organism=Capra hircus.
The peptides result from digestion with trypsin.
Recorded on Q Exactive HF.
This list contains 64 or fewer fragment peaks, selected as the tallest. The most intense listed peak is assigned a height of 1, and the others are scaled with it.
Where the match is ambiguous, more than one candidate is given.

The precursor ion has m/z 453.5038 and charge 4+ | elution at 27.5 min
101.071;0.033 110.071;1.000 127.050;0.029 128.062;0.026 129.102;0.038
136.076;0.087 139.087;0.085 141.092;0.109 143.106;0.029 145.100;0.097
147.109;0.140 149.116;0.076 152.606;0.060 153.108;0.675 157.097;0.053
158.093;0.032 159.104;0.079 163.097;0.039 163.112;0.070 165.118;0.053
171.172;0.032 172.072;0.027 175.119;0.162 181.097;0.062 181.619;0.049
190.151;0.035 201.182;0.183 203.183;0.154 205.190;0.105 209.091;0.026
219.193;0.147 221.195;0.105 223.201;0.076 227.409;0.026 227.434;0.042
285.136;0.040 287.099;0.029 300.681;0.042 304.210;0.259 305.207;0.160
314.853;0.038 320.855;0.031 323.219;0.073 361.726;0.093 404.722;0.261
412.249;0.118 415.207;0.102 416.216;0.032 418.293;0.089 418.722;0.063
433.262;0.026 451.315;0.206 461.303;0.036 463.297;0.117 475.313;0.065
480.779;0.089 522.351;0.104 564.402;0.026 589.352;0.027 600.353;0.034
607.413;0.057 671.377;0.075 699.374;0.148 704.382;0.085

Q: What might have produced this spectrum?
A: (itraq8)-LGNDFHTN(deam)K(itraq8)R
Probability correct: 0.99

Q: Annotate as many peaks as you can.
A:
175.119,y1
607.413,y2
304.210,y2^2+
361.726,y3^2+
412.249,y4^2+
480.779,y5^2+
320.855,y5^3+
418.293,b1
475.313,b2
589.352,b3
704.382,b4
158.093,y1-NH3
287.099,internal GND
110.071,imm. H
305.207,tag ion

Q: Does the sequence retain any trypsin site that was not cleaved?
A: Yes: after K9 (1 in all).